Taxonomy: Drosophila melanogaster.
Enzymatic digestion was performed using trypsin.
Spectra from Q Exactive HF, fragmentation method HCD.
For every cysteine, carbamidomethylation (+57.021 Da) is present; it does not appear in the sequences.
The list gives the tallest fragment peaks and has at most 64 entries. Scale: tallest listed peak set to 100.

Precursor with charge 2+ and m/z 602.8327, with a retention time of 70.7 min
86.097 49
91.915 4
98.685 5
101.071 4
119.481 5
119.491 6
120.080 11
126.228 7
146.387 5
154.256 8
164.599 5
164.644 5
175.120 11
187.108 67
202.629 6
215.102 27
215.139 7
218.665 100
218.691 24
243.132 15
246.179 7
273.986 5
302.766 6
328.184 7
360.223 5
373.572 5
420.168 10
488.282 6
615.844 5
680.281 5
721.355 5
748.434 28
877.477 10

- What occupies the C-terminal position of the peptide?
  K, that is, lysine.

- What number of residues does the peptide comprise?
  10 amino acid residues.

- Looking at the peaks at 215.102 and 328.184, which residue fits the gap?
  The interval measures 113.082 and matches leucine or isoleucine (L/I), residue mass 113.084.

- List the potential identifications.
  DVLEFLQNVK
Conf.: firm

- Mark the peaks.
  246.179 → y2
360.223 → y3
488.282 → y4
748.434 → y6
877.477 → y7
215.102 → b2
328.184 → b3
187.108 → a2
215.139 → internal LE-CO
243.132 → internal LE
86.097 → imm L/I
101.071 → imm Q
120.080 → imm F